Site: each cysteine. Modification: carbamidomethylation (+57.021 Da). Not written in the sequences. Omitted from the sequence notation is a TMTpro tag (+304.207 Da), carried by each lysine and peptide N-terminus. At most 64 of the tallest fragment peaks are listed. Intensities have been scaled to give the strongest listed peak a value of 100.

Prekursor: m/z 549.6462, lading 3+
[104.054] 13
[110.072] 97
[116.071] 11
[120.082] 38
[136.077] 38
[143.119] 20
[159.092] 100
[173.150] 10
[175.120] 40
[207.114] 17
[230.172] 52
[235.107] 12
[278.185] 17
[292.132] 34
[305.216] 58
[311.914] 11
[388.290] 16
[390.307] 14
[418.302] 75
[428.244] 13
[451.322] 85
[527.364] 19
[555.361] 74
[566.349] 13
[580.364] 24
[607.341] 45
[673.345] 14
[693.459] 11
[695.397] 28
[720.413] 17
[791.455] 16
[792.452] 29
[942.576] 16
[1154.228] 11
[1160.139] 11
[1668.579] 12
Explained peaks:
451.322	y(1) +K
566.349	y(2) +D
695.397	y(3) +E
792.452	y(4) +P
418.302	b(1) +L
555.361	b(2) +H
278.185	b(2)²⁺
428.244	b(4)²⁺ +WN
390.307	a(1)
527.364	a(2)
110.072	Imm-H
159.092	Imm-W
305.216	whole tag
Best match: LHWNPEDK
Estimated confidence: confident
Mods: only the fixed ones | Chemical formula: C63[13C]14H117N15[15N]4O20 | Precursor mass error: +5.7 ppm | Share of listed intensity explained: 56% | Bonds covered: 6 of 7 | Precursor neutral mass: 1645.917 Da | Order taken from the database: W3-N4

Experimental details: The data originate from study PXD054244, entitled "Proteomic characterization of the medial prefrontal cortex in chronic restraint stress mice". The biological source of the sample is Mus musculus. Experimental condition: material: medial prefrontal cortex. The protease used was trypsin. The data come from Orbitrap Fusion Lumos.